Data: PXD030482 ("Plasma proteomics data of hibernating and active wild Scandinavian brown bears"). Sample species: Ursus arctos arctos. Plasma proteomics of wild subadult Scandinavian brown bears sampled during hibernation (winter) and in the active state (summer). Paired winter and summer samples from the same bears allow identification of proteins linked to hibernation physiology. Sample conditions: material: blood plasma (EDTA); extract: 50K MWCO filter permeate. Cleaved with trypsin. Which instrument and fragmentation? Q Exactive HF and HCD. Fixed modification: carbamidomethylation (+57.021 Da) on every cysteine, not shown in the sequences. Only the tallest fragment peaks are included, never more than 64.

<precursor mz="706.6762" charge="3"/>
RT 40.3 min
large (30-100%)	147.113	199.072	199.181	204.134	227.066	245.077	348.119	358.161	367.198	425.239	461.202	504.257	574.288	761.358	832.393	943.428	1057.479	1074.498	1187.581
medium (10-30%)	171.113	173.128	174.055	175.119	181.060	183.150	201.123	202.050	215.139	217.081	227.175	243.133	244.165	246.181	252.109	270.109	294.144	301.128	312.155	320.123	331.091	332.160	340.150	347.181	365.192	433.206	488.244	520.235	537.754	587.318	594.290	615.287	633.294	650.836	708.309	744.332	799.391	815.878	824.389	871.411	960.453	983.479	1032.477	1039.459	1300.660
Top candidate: EDLIW(diox)ELLNQAQEHYGK [90%]
Formula: C94H140N24O32
Calculated mass: 2117.0065 Da
Explained intensity: 68%
Backbone bonds with an ion: 14 of 16
Residues the ladder does not order: E1-D2, W5-E6
Assignments:
147.113	y1
204.134	y2
367.198	y3
504.257	y4
633.294	y5
761.358	y6
832.393	y7
960.453	y8
1074.498	y9
537.754	y9++
1187.581	y10
594.290	y10++
1300.660	y11
650.836	y11++
824.389	y13++
245.077	b2
358.161	b3
615.287	y5-H2O
744.332	y6-NH3
943.428	y8-NH3
1057.479	y9-NH3
815.878	y13-NH3++
227.066	b2-H2O
340.150	b3-H2O
217.081	a2
199.181	int(LI-CO)
215.139	int(EL-CO)
227.175	int(LI)
243.133	int(EL)
301.128	int(HY)
320.123	int(W(diox)E-CO)
332.160	int(IW(diox))
348.119	int(W(diox)E)
461.202	int(IW(diox)E)
574.288	int(LIW(diox)E)